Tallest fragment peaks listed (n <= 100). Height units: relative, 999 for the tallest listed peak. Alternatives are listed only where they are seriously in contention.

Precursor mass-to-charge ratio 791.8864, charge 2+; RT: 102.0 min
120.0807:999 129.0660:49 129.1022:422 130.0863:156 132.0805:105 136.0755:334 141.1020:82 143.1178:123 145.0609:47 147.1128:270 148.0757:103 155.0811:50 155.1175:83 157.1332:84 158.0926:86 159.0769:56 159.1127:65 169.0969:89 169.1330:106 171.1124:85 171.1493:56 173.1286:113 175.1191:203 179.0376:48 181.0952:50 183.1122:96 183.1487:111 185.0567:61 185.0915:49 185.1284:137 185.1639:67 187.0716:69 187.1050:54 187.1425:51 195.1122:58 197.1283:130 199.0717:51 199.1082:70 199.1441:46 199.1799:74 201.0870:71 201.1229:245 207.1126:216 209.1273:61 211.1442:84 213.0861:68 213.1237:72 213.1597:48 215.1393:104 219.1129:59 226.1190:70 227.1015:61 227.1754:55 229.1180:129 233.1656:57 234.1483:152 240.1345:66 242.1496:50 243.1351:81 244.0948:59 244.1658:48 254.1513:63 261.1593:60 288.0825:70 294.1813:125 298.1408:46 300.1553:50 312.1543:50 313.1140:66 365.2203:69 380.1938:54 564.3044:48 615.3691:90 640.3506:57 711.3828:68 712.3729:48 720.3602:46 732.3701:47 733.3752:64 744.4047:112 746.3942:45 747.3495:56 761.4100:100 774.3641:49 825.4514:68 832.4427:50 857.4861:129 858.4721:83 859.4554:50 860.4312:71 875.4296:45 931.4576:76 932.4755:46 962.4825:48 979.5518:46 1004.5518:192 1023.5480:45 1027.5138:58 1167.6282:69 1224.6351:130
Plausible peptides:
1. N(+0.98)N(+0.98)GAGYFLEHLAFK (0.95)
Mods: deamidation on N1 and deamidation on N2; Theoretical neutral mass: 1581.7464 Da; Error: +7.5 ppm; From protein: Cytochrome b-c1 complex subunit 1, mitochondrial (UQCRC1, P31930); Residues: 86-99
Assigned peaks: 120.0807 [imm(F)] | 129.1022 [y(1)-H2O+] | 130.0863 [y(1)-NH3+] | 136.0755 [imm(Y)] | 147.1128 [y(1)+] | 244.0948 [N(+0.98)GA internal] | 288.0825 [b(3)+] | 294.1813 [y(2)+] | 365.2203 [y(3)+] | 380.1938 [LEH internal] | 615.3691 [y(5)+] | 744.4047 [y(6)+] | 857.4861 [y(7)+] | 1004.5518 [y(8)+] | 1167.6282 [y(9)+] | 1224.6351 [y(10)+]

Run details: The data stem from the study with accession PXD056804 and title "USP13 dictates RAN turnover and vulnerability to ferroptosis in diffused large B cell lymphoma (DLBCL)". Sampled organism(s): Homo sapiens. Experimental condition: strain: HEK293T; material: cells; genotype: USP13 overexpression; medium: DMEM with 10% fetal bovine serum; time: 48 h after transfection. Protein digestion was performed with trypsin. Acquisition: HCD on Q Exactive.